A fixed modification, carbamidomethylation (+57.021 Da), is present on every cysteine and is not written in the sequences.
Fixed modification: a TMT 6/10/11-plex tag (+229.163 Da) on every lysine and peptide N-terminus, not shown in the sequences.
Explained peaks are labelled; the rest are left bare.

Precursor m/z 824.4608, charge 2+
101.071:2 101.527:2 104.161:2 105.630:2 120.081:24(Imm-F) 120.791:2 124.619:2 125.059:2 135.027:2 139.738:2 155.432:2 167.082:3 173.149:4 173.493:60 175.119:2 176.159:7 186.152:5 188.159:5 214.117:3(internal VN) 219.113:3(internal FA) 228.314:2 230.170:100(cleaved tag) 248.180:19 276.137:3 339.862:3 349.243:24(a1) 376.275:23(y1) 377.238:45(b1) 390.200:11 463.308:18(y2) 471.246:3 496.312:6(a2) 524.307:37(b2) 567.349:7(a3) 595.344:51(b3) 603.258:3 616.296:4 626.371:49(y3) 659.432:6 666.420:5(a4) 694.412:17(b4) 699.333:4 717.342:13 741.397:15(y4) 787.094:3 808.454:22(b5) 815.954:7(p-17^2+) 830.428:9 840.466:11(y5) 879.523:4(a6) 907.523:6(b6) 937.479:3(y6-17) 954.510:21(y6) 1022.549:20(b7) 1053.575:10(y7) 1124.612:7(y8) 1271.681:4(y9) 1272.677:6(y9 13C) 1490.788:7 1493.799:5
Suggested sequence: FFAVNVDYSK
Reliability: very strong
PTMs: only the fixed ones | Formula: C73[13C]8H120N14[15N]2O20 | Calculated monoisotopic mass: 1646.9074 Da | Precursor mass error: -0.2 ppm | Share of listed intensity explained: 73% | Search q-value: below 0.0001 | Precursor neutral mass: 1646.907 Da

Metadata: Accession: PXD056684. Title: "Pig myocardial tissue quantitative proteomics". Source organism: Sus scrofa domesticus. Proteins were cut into peptides with trypsin. These are HCD spectra acquired on Orbitrap Fusion.